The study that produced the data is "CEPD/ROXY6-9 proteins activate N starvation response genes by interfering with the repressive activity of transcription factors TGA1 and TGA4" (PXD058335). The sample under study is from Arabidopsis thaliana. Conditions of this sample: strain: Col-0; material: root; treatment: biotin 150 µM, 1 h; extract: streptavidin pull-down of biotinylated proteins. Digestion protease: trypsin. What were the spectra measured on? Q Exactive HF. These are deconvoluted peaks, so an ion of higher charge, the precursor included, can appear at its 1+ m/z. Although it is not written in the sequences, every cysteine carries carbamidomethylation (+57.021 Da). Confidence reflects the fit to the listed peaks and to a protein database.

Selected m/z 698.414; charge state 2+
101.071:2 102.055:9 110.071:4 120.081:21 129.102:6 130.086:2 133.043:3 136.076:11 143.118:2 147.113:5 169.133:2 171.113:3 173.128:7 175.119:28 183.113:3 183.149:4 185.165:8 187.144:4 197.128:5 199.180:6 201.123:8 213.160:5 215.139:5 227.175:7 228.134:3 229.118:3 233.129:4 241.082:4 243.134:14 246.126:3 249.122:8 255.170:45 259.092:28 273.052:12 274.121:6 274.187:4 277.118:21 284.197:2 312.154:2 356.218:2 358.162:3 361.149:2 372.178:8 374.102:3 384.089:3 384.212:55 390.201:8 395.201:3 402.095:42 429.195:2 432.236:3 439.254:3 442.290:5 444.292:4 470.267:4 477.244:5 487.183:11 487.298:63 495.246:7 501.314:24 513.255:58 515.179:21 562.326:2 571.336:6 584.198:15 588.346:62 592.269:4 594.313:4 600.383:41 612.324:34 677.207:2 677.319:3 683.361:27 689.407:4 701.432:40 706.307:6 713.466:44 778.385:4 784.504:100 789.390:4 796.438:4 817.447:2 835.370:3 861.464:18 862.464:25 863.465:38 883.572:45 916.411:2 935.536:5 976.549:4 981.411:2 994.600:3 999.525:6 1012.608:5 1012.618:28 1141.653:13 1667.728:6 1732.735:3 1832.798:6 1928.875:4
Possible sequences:
* [Formyl]-ILEEVAIIPSKR	highly likely, 85%
Elemental formula: C63H110N16O19
Theoretical neutral mass: 1394.8133 Da
Explained intensity: 56%
Peak assignments:
- y1+, 175.119
- y4+, 487.298
- y5+, 600.383
- y6+, 713.466
- y7+, 784.504
- y8+, 883.572
- y8++, 442.290
- y9+, 1012.618
- y10+, 1141.653
- y10++, 571.336
- b2+, 255.170
- b3+, 384.212
- b4+, 513.255
- b5+, 612.324
- b6+, 683.361
- b7+, 796.438
- y4-NH3+, 470.267
- y9-H2O+, 994.600
- y10-H2O++, 562.326
- b4-H2O+, 495.246
- b5-H2O+, 594.313
- a2+, 227.175
- a3+, 356.218
- p-H2O++, 689.407
- internal VA-CO, 143.118
- internal VA, 171.113
- internal EV-CO, 201.123
- internal LE-CO, 215.139
- internal EV, 229.118
- internal EE-H2O, 241.082
- internal LE, 243.134
- internal EE, 259.092
- internal VAI, 284.197
- internal EEV, 358.162
- internal LEE, 372.178
- internal EEVA, 429.195
- Imm-E, 102.055